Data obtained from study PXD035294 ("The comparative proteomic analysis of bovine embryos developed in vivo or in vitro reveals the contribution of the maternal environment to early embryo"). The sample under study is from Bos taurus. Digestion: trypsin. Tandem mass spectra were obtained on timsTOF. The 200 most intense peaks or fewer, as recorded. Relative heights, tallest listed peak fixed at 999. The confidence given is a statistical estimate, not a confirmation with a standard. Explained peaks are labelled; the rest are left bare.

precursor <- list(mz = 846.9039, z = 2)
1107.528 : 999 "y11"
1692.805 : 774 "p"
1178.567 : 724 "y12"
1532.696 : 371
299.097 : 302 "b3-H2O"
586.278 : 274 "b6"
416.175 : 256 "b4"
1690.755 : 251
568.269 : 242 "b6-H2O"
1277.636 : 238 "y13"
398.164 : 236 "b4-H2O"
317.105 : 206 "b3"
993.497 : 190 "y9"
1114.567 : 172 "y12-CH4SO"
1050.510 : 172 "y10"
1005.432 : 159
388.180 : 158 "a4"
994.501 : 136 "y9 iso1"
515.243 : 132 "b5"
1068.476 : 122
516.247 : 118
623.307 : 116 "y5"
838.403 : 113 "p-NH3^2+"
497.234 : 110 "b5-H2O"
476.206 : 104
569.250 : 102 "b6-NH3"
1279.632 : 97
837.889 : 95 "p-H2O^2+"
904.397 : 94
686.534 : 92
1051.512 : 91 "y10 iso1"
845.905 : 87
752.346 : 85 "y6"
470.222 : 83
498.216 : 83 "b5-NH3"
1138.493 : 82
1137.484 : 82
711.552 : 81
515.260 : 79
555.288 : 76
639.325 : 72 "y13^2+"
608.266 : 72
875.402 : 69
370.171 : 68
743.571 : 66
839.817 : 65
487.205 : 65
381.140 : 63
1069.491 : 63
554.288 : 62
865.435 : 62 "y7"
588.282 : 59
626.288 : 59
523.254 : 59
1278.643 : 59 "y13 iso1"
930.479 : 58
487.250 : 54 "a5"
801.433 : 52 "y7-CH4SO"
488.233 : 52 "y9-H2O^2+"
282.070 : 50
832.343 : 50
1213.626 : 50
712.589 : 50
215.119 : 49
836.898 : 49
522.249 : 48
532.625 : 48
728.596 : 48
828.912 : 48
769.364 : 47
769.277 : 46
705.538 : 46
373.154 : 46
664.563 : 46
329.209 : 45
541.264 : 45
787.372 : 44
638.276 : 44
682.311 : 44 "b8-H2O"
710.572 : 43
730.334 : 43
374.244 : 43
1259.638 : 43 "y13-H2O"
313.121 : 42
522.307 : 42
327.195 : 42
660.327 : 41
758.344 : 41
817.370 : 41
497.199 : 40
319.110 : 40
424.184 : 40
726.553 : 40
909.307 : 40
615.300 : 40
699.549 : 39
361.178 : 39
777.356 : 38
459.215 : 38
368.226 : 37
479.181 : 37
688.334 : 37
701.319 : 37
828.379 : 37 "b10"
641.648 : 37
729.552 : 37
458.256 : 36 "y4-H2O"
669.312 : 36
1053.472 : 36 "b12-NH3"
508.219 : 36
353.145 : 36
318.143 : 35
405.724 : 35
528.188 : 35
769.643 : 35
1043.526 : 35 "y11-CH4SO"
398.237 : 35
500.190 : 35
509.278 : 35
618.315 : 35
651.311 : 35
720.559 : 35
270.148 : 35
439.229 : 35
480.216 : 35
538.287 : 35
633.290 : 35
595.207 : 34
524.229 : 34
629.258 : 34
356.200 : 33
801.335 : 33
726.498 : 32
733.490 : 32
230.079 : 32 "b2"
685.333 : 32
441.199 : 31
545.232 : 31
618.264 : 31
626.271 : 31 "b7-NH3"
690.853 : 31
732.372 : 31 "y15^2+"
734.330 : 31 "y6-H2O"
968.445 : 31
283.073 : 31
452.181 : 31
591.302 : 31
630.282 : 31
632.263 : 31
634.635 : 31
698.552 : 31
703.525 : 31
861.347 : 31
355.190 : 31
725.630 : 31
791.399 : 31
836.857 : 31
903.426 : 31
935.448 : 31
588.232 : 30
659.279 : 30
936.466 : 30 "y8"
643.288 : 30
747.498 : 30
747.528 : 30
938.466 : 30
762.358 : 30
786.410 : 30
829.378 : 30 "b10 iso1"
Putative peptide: NDSVVAGGGAIEM(ox)ELSK [99%]
Elemental formula: C69H117N19O28S; Matched intensity: 51%; Bond coverage: 11 of 16; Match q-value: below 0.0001; Protein's organism: Bos taurus; Stretches of unproven order: N1-D2, M13-K17